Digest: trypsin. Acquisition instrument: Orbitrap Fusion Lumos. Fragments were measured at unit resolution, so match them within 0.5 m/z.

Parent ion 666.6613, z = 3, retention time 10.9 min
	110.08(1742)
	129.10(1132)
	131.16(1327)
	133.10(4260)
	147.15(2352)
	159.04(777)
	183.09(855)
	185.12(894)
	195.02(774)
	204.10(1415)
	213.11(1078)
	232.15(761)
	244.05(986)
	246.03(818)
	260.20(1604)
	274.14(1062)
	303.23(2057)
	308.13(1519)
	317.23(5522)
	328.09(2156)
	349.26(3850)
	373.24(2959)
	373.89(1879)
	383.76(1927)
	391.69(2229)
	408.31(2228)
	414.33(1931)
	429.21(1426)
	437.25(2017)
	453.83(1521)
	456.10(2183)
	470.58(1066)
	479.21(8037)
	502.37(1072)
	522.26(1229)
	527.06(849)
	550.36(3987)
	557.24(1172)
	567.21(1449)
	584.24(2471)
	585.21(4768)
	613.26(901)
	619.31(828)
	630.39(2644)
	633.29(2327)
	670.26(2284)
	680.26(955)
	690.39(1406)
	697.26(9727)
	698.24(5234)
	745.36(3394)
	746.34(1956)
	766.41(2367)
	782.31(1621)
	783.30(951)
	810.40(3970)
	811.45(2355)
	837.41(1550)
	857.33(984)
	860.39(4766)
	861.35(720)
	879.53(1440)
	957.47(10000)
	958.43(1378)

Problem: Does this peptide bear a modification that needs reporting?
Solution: Yes, it carries oxidation on M6 and carbamidomethylation on C8.

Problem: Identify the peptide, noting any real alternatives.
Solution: LGHELM[Oxidation]LC[Carbamidomethyl]APDDQELLK [very high]

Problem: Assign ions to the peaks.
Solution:
  957.47 y8+
  697.26 b6+
  479.21 y8++
  698.24 b6+ isotope
  860.39 y7+
  550.36 b5+
  810.40 b7+
  349.26 b6++
  745.36 y6+
  373.24 y3+
  630.39 y5+
  811.45 b7+ isotope
  147.15 y1+
  437.25 b4+
  746.34 y6+ isotope
  110.08 imm. H
  260.20 y2+
  308.13 b3+
  958.43 y8+ isotope
  522.26 a5+
  129.10 y1-H2O+
  502.37 y4+
  861.35 y7+ isotope

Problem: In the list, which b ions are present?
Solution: b3, b4, b5, b6 and b7.

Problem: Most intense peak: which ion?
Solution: The identity of the m/z 957.47 peak is y8+: the last 8 residues (PDDQELLK), charge 1+.

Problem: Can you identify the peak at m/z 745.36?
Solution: Identity of m/z 745.36: y6+ - the last 6 residues (DQELLK), charge 1+.